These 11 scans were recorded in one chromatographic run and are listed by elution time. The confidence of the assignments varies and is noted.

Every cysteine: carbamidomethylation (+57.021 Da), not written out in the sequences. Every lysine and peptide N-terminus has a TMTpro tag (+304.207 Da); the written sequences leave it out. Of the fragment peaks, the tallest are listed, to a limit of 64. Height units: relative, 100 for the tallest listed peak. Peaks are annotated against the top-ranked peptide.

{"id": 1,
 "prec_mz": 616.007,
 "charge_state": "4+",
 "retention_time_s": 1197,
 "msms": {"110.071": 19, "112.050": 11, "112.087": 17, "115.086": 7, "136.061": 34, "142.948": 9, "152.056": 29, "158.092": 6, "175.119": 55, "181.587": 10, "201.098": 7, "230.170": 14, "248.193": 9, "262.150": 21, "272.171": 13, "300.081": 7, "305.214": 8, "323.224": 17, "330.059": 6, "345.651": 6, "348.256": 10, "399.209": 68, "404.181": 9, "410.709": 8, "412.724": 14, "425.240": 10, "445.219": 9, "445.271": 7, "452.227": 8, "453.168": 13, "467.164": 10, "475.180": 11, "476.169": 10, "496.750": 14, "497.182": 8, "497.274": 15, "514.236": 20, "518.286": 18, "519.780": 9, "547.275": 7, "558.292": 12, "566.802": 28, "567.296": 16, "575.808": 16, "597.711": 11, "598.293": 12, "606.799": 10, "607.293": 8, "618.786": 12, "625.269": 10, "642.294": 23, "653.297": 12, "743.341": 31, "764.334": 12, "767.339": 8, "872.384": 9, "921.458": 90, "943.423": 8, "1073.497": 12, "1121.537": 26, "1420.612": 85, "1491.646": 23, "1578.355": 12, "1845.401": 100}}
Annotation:
175.12 → y1 +R
262.15 → y2 +S
399.21 → y3 +H
514.24 → y4 +D
642.29 → y5 +Q
743.34 → y6 +T
872.38 → y7 +E
943.42 → y8 +A
158.09 → y1-17
625.27 → y5-17
452.23 → b5-98^2
653.30 → b9-98^2
1420.61 → b10-98
1491.65 → b11-98
110.07 → immonium H
112.09 → immonium R-17
305.21 → tag ion
Leading candidate: S(ph)EREN(deam)AEDSDAETQDHSR
Certainty: 0.90
Modifications: phosphorylation on S1 and deamidation on N5
Molecular formula: C86[13C]7H147N28[15N]2O46P
Matched intensity: 36%
Source protein: Oxysterol-binding protein-related protein 5 (Osbpl5, Q9ER64)
Location: 303-320

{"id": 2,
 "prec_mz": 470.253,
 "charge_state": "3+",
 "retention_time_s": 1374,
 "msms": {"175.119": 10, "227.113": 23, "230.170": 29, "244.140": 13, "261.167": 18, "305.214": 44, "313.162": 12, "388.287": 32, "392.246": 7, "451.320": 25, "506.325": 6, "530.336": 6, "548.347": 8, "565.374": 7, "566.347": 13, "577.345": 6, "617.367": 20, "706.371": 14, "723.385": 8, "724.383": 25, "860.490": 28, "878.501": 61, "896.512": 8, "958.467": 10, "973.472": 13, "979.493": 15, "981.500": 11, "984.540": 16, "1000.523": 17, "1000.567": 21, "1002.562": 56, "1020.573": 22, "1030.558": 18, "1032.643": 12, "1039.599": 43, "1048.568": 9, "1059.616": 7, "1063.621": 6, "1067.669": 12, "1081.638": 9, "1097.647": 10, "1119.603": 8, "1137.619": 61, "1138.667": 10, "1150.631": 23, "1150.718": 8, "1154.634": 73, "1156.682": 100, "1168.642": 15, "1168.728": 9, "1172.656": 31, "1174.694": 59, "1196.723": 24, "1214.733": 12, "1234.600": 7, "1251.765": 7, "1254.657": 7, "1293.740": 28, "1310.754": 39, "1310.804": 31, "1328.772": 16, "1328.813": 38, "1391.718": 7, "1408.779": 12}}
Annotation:
451.32 → y1 +K
566.35 → y2 +D
392.25 → b1 +S
548.35 → b2 +R
530.34 → b2-18
617.37 → b3-98
305.21 → tag ion
Leading candidate: SRS(ph)AGDK
Certainty: 0.80

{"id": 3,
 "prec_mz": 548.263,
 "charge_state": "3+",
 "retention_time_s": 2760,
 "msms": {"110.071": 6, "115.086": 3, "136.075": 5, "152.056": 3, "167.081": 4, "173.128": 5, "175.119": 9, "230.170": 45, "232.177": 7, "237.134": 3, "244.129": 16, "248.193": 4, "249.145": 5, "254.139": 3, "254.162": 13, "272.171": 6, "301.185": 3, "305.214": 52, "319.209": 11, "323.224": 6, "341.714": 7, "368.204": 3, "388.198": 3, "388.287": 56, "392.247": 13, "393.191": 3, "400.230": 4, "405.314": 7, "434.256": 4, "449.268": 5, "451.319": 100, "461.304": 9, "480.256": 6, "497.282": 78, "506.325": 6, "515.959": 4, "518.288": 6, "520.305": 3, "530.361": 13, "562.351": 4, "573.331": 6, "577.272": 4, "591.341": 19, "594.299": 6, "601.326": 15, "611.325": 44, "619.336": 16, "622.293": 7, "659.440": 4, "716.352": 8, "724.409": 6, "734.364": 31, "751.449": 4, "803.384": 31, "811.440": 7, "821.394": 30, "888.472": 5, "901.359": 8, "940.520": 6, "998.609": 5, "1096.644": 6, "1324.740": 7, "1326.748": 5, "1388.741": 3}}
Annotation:
244.13 → y2 +PQ
400.23 → y3 +R
497.28 → y4 +P
249.15 → y4^2
611.33 → y5 +N
724.41 → y6 +L
811.44 → y7 +S
392.25 → b1 +S
449.27 → b2 +G
480.26 → y4-17
594.30 → y5-17
518.29 → b3-98
619.34 → b4-98
734.36 → b5-98
821.39 → b6-98
901.36 → b6-18
368.20 → internal-NPR
305.21 → tag ion
Leading candidate: SGS(ph)TDSLNPRPQ
Certainty: 0.70
Next best: SGST(ph)DSLNPRPQ - 0.25
The doubt is over which residue is modified.
Source protein: Conserved oligomeric Golgi complex subunit 3 (Cog3, Q8CI04)
Location: 523-534

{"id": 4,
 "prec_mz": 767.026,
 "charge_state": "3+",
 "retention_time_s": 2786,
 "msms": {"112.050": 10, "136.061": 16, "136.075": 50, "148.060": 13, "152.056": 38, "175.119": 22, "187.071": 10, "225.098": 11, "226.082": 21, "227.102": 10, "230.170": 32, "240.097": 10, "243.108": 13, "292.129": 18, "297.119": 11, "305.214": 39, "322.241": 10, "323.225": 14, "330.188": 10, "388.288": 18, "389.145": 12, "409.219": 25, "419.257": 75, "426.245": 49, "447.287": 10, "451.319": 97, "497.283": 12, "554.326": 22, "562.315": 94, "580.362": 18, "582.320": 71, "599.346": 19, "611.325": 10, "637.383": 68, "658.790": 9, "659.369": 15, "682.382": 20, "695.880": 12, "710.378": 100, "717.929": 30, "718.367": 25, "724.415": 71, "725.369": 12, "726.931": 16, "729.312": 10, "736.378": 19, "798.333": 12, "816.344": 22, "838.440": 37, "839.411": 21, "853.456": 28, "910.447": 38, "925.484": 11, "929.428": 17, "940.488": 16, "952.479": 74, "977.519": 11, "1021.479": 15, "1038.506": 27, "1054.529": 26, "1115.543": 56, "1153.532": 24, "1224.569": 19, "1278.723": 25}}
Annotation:
175.12 → y1 +R
426.25 → y4 +PGP
497.28 → y5 +A
611.33 → y6 +N
725.37 → y7 +N
839.41 → y8 +N
910.45 → y9 +A
1038.51 → y10 +Q
1153.53 → y11 +D
1224.57 → y12 +A
409.22 → y4-17
1021.48 → y10-17
562.32 → b3-98
729.31 → b4-18
736.38 → b5-98
816.34 → b5-18
929.43 → b6-18
977.52 → b7-98
305.21 → tag ion
Leading candidate: TS(ph)SSSLQADQANNNAPGPR
Certainty: 0.65
Next best: TSS(ph)SSLQADQANNNAPGPR - 0.20; T(ph)SSSSLQADQANNNAPGPR - 0.10; TSSS(ph)SLQADQANNNAPGPR - 0.05
The doubt is over which residue is modified.
Source protein: Palmitoyltransferase ZDHHC8 (Zdhhc8, Q5Y5T5)
Location: 638-656

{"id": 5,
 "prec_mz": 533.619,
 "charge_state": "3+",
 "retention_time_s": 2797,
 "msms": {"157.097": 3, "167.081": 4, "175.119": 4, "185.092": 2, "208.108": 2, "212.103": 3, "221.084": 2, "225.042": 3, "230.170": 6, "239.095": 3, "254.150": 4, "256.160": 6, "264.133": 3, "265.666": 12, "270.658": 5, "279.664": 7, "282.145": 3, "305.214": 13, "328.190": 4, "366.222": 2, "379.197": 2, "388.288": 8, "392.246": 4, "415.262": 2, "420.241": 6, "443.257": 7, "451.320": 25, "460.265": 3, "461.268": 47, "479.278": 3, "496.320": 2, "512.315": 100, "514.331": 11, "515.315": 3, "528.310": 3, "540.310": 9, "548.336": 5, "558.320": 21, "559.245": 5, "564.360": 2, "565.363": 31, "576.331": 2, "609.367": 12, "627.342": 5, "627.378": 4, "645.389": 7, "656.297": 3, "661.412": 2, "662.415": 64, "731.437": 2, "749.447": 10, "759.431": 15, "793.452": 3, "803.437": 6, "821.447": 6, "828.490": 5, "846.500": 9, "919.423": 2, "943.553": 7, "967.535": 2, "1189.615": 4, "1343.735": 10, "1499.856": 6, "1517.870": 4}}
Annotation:
451.32 → y1 +K
565.36 → y2 +N
662.42 → y3 +P
749.45 → y4 +S
846.50 → y5 +P
943.55 → y6 +P
392.25 → b1 +S
559.25 → b2 +S(ph)
656.30 → b3 +P
548.34 → y2-17
645.39 → y3-17
731.44 → y4-18
366.22 → y4-18^2
828.49 → y5-18
461.27 → b2-98
558.32 → b3-98
919.42 → b6-18
157.10 → internal-PS-28
167.08 → internal-PS-18
185.09 → internal-PS
212.10 → internal-PN
264.13 → internal-PPS-18
282.15 → internal-PPS
379.20 → internal-PPPS
305.21 → tag ion
Leading candidate: SS(ph)PPPSPNK
Certainty: 0.98
Modifications: phosphorylation on S2
Molecular formula: C55[13C]14H114N13[15N]4O23P
Matched intensity: 49%
Source protein: Plasma membrane calcium-transporting ATPase 1 (Atp2b1, G5E829)
Location: 1177-1185

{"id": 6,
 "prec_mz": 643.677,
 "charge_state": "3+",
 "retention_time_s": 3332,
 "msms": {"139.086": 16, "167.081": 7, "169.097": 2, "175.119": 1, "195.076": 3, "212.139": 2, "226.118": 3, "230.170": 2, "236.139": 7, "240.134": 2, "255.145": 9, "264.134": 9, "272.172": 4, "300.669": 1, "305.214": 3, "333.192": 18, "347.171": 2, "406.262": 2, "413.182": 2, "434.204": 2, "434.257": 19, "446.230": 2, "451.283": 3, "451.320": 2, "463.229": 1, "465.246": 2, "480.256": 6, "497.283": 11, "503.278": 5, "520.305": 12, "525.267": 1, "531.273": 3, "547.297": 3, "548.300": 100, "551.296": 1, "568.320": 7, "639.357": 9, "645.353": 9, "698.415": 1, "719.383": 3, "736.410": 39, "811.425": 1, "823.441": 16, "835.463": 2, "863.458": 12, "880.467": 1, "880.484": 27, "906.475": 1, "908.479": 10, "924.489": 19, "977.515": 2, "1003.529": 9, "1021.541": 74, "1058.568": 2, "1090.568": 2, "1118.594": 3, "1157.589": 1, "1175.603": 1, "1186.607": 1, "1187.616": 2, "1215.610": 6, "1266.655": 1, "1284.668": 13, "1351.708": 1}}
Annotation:
175.12 → y1 +R
272.17 → y2 +P
497.28 → y4 +PQ
568.32 → y5 +A
639.36 → y6 +A
736.41 → y7 +P
823.44 → y8 +S
924.49 → y9 +T
1021.54 → y10 +P
1118.59 → y11 +P
1187.62 → y12 +S(-h2o)
1284.67 → y13 +P
434.26 → b1 +E
548.30 → b2 +N
645.35 → b3 +P
811.43 → b5 +PS(-h2o)
908.48 → b6 +P
255.15 → y2-17
480.26 → y4-17
551.30 → y5-17
719.38 → y7-17
906.48 → y9-18
1003.53 → y10-18
1266.66 → y13-18
531.27 → b2-17
1175.60 → b9-18
406.26 → a1
520.31 → a2
880.48 → a6
139.09 → internal-PS(-h2o)-28
167.08 → internal-PS(-h2o)
169.10 → internal-PA
226.12 → internal-PQ
240.13 → internal-PAA
264.13 → internal-PPS(-h2o)
465.25 → internal-PAAPQ
525.27 → internal-PTSPAA
305.21 → tag ion
Leading candidate: ENPPS(-h2o)PPTSPAAPQPR
Certainty: 0.90
Modifications: dehydration on S5
Molecular formula: C79[13C]7H134N22[15N]2O26
Matched intensity: 85%
Source protein: Swi5-dependent recombination DNA repair protein 1 homolog (Sfr1, Q8BP27)

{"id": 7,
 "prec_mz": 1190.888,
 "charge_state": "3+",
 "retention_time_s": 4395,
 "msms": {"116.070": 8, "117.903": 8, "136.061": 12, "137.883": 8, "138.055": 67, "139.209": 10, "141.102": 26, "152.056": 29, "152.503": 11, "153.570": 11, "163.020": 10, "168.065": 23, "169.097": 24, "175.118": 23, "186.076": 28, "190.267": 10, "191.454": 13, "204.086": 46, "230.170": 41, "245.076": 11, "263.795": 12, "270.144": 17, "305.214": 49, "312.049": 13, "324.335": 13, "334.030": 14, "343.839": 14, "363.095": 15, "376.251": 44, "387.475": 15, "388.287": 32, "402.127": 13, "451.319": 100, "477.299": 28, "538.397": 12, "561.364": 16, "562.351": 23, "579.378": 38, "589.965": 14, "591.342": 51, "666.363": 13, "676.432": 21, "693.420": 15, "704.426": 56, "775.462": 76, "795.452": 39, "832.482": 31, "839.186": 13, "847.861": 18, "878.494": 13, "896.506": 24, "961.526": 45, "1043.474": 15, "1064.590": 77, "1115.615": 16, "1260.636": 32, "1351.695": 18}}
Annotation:
451.32 → y1 +K
579.38 → y2 +Q
795.45 → y4 +SE
896.51 → y5 +T
1064.59 → y7 +PA
1351.70 → y10 +SEA
376.25 → b1 +A
477.30 → b2 +T
591.34 → b3 +N
704.43 → b4 +L
775.46 → b5 +A
832.48 → b6 +G
961.53 → b7 +E
561.36 → y2-18
562.35 → y2-17
878.49 → y5-18
1260.64 → b10-98
676.43 → a4
141.10 → internal-AP-28
169.10 → internal-AP
270.14 → internal-PAT
363.10 → internal-SDC
305.21 → tag ion
Leading candidate: ATNLAGETES(ph)VSDCADNVSEAPATSEQK picked at isotope +1
Certainty: 0.45
Next best: ATNLAGET(ph)ESVSDCADNVSEAPATSEQK picked at isotope +1 - 0.40; ATNLAGETESVS(ph)DCADNVSEAPATSEQK picked at isotope +1 - 0.15
The doubt is over which residue is modified.
Source protein: Lipopolysaccharide-responsive and beige-like anchor protein (Lrba, Q9ESE1)
Location: 1210-1237

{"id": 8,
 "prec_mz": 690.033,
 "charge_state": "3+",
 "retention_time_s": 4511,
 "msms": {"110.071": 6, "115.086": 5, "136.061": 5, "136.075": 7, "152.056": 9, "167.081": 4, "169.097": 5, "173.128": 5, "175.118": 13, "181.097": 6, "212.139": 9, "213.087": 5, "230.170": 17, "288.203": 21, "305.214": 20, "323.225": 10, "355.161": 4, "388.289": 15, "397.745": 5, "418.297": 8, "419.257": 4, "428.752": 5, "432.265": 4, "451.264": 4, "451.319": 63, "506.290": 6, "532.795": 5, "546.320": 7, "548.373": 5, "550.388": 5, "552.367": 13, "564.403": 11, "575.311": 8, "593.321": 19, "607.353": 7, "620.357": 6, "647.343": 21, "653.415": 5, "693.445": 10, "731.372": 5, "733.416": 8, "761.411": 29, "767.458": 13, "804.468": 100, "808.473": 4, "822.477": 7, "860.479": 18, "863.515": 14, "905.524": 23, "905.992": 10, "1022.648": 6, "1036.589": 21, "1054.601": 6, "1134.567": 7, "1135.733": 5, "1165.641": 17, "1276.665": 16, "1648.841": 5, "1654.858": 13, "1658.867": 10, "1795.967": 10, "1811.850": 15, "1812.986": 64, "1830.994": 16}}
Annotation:
451.32 → y1 +K
564.40 → y2 +L
693.45 → y3 +E
808.47 → y4 +D
905.52 → y5 +P
1165.64 → y7 +PY
607.35 → b2-17
804.47 → b4-98
451.26 → b5-98^2
532.80 → b6-98^2
1276.67 → b8-98
136.08 → immonium Y
305.21 → tag ion
Leading candidate: RYPT(ph)PYPDELK picked at isotope +1
Certainty: 0.90
Modifications: phosphorylation on T4
Molecular formula: C80[13C]14H146N17[15N]4O28P
Matched intensity: 35%
Source protein: Erbin (Erbin, Q80TH2)
Location: 482-492

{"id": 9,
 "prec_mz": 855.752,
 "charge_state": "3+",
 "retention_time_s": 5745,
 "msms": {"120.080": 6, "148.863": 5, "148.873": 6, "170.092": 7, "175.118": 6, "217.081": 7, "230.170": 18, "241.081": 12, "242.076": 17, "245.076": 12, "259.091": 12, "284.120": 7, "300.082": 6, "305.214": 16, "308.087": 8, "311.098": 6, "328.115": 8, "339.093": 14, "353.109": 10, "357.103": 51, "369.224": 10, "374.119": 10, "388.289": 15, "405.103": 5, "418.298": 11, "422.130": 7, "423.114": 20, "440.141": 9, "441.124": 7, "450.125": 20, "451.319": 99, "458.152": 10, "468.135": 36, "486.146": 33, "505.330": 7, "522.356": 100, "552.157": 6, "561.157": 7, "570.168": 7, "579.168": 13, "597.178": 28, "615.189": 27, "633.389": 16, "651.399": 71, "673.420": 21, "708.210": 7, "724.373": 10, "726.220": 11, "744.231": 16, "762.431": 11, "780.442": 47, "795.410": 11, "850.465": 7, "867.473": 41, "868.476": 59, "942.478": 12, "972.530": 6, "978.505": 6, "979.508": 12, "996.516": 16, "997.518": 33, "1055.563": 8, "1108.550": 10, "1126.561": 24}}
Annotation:
175.12 → y1 +R
369.22 → y3 +PP
724.37 → y8
795.41 → y9 +A
942.48 → y10 +F
1055.56 → y11 +L
418.30 → b1 +I
505.33 → b2 +S
673.42 → b4 +PA
972.53 → b7 +PSD
120.08 → immonium F
305.21 → tag ion
Leading candidate: ISPAPSDSS(ph)PGELFAGGPGSPPR picked at isotope +1
Certainty: 0.65
Next best: ISPAPSDS(ph)SPGELFAGGPGSPPR picked at isotope +1 - 0.25
The doubt is over which residue is modified.
Source protein: PH domain leucine-rich repeat-containing protein phosphatase 1 (Phlpp1, Q8CHE4)
Location: 285-307

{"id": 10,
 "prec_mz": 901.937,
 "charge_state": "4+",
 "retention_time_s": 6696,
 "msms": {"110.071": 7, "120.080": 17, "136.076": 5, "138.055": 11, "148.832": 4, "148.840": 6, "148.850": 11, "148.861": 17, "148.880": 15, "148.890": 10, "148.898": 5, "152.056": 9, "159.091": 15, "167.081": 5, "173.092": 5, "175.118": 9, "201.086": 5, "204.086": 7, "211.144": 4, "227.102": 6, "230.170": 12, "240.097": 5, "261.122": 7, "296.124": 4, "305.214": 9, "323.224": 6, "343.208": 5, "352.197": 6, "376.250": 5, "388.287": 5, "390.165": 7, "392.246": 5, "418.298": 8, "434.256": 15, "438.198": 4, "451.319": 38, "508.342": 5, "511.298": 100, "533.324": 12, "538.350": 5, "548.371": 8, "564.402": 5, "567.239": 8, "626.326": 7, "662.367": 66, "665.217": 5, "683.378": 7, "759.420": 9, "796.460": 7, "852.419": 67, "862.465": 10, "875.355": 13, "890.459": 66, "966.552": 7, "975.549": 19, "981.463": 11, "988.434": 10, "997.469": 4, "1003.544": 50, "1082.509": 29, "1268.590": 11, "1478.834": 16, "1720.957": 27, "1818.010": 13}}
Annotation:
175.12 → y1 +R
343.21 → y3 +PA
511.30 → y5 +PA
626.33 → y6 +D
852.42 → y8 +PE
981.46 → y9 +E
1082.51 → y10 +T
1268.59 → y11 +W
434.26 → b1 +E
533.32 → b2 +V
662.37 → b3 +E
759.42 → b4 +P
890.46 → b5 +M
1003.54 → b6 +L
862.47 → a5
975.55 → a6
173.09 → internal-AE-28
201.09 → internal-AE
211.14 → internal-PI
227.10 → internal-EP
665.22 → internal-PS(ph)SSEP
159.09 → immonium W
305.21 → tag ion
Leading candidate: EVEPMLP(ox)PS(ph)SSEPILAEQWTEPEDPAPAR picked at isotope +2
Certainty: 0.30
Next best: EVEPMLPP(ox)S(ph)SSEPILAEQWTEPEDPAPAR picked at isotope +2 - 0.30; EVEPMLPPS(ph)SSEP(ox)ILAEQWTEPEDPAPAR picked at isotope +2 - 0.30
The doubt is over which residue is modified.
Source protein: Rho guanine nucleotide exchange factor 17 (Arhgef17, Q80U35)
Location: 845-873

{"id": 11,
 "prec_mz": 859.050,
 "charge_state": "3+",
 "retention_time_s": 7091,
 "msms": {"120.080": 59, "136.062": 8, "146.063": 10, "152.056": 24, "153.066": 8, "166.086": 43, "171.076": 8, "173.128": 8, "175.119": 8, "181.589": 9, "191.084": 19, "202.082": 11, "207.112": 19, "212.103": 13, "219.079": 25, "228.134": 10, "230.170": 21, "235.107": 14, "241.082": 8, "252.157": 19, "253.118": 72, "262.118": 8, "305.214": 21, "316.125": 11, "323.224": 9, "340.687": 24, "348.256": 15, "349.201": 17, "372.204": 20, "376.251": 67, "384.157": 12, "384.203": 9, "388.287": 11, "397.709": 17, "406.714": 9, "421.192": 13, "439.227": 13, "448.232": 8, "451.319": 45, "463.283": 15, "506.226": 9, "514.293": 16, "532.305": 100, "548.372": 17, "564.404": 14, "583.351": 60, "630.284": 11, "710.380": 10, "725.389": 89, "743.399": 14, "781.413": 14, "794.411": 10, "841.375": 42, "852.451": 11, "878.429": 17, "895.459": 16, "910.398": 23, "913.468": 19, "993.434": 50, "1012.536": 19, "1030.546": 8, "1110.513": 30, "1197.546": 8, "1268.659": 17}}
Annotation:
166.09 → y1 +F
253.12 → y2 +S
384.16 → y3 +M
376.25 → b1 +A
463.28 → b2 +S
630.28 → b3 +S(ph)
841.38 → b5 +PN
235.11 → y2-18
532.31 → b3-98
743.40 → b5-98
910.40 → b6-18
1030.55 → b8-98
1110.51 → b8-18
1197.55 → b9-18
348.26 → a1
228.13 → internal-GGI
262.12 → internal-GFG
316.13 → internal-SNN
120.08 → immonium F
305.21 → tag ion
Leading candidate: ASS(ph)PNSTVSNNSTEGFGGIMSF
Certainty: 0.90
Modifications: phosphorylation on S3
Molecular formula: C99[13C]7H165N26[15N]2O42PS
Matched intensity: 42%
Source protein: MAP kinase-activating death domain protein (Madd, Q80U28)
Location: 827-848

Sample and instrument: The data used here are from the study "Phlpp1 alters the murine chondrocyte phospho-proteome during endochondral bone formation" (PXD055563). Species of origin: Mus musculus. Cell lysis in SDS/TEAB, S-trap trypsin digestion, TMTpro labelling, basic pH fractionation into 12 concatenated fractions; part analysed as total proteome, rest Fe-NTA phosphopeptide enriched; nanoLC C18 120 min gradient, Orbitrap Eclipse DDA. Recorded for this sample: material: chondrocytes; extract: phosphopeptide enriched (Fe-NTA); fraction: 08. The peptides result from digestion with trypsin.